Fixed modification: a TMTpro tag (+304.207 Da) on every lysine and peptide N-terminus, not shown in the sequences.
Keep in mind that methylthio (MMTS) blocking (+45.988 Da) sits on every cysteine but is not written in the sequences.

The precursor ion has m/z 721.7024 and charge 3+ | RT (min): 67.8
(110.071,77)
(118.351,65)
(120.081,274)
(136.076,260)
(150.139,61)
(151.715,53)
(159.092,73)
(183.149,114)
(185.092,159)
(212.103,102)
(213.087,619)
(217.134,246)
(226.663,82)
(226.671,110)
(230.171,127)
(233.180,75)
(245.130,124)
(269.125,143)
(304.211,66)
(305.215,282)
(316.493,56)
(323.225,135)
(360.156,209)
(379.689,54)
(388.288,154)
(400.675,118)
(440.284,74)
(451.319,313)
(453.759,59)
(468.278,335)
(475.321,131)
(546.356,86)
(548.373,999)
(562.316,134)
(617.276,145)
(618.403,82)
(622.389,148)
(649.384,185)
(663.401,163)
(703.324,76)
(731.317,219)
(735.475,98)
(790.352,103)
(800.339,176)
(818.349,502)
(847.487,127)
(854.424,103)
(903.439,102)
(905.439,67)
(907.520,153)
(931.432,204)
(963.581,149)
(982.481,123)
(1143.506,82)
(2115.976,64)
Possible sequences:
1. YCNSLPDIPFDPK [99%]
Mods: only the fixed ones
Formula: C86[13C]14H153N17[15N]4O27S2
Calculated monoisotopic mass: 2162.1037 Da
Error: -8.5 ppm
Explained intensity: 64%
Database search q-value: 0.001
Fragment annotation:
y2	548.373
PD internal	213.087
b4	818.349
b1	468.278
y1	451.319
whole tag	305.215
immonium F	120.081
immonium Y	136.076
PF-CO internal	217.134
b3	731.317
PFD internal	360.156
b5	931.432
b4-H2O	800.339
y3	663.401
PD-CO internal	185.092
y5	907.520
b2	617.276
PF internal	245.130
a4	790.352
a5	903.439
b7	1143.506
a3	703.324
a1	440.284

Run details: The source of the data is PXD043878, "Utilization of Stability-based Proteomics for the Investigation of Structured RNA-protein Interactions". Derived from Homo sapiens. The proteins underwent trypsin digestion. Fragment spectra were generated by HCD and measured on Orbitrap Exploris 480.